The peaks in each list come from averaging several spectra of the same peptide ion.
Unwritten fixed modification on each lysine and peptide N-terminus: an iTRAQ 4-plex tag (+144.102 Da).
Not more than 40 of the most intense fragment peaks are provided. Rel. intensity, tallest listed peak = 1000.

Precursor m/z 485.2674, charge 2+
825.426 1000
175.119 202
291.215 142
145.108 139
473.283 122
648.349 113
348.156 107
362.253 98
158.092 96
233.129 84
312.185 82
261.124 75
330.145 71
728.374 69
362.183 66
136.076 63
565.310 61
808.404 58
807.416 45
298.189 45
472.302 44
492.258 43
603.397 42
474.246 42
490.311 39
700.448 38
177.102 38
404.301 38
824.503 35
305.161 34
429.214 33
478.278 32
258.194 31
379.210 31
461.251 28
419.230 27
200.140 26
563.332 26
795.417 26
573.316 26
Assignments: [(175.119, "y1"), (379.210, "y3"), (478.278, "y4"), (565.310, "y5"), (728.374, "y6"), (492.258, "b3"), (648.349, "b5"), (795.417, "b6"), (158.092, "y1-17"), (305.161, "y2-17"), (362.183, "y3-17"), (461.251, "y4-17"), (474.246, "b3-18"), (573.316, "b4-18"), (136.076, "Imm-Y"), (145.108, "intact tag")]
Call: PYSVGFR
P(correct): 99%
Runners-up: nothing close
Modifications: only the fixed ones
Formula: C43[13C]3H68N11[15N]O11
Calculated mass: 968.5202 Da
Explained intensity: 31%
Order taken from the database: none

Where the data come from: The biological material was derived from Plasmodium falciparum. Precursor fragmentation: HCD.